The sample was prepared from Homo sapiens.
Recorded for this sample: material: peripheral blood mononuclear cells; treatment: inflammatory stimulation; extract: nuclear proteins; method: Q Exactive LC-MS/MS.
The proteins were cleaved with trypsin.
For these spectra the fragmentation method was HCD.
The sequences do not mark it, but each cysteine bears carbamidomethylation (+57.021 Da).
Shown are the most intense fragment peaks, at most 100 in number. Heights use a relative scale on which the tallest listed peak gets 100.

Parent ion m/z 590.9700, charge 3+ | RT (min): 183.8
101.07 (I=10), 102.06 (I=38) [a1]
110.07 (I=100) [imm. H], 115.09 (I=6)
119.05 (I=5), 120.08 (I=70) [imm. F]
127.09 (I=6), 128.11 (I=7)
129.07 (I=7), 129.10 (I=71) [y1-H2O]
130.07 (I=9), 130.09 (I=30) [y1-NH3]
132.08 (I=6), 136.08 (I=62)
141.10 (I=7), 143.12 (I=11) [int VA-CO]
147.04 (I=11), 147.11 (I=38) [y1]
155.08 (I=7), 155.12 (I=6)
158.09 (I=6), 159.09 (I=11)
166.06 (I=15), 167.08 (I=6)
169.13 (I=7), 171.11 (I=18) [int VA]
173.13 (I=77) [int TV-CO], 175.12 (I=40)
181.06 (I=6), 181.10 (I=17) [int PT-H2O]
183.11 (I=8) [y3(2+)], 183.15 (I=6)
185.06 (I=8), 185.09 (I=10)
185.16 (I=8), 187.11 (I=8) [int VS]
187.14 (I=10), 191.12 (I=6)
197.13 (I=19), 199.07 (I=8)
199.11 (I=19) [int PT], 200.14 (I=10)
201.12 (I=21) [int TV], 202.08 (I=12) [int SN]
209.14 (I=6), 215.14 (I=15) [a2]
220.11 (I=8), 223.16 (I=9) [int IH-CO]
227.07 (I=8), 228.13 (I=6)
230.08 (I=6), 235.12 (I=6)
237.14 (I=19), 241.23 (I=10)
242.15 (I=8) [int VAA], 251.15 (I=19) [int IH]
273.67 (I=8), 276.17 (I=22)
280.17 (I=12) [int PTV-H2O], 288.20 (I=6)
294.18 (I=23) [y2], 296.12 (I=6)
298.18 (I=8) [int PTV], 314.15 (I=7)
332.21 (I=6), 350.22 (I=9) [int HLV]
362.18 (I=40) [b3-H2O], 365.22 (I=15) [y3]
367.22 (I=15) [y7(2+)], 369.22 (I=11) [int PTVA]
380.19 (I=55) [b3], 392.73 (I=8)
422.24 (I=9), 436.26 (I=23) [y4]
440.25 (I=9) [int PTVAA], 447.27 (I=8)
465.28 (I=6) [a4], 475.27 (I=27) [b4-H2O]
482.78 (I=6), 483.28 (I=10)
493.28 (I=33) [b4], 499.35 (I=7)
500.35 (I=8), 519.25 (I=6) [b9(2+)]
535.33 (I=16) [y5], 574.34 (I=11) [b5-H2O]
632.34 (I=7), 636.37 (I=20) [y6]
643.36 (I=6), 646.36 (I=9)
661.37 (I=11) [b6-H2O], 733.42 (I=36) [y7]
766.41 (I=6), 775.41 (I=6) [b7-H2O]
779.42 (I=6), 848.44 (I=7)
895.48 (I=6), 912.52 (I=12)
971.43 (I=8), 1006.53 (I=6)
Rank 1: EIHLVSNEDPTVAAFK isolated at M+1
Match confidence: 65%
Competing matches: EIHLVSN[+0.9840]EDPTVAAFK [25%]
The 1 Da shift has two readings: isotope or deamidation.
Protein match: Protein mono-ADP-ribosyltransferase PARP9 (PARP9, Q8IXQ6); Protein positions: 274-289; Protein's organism: Homo sapiens; Observed mass: 1769.888 Da (M+1 peak)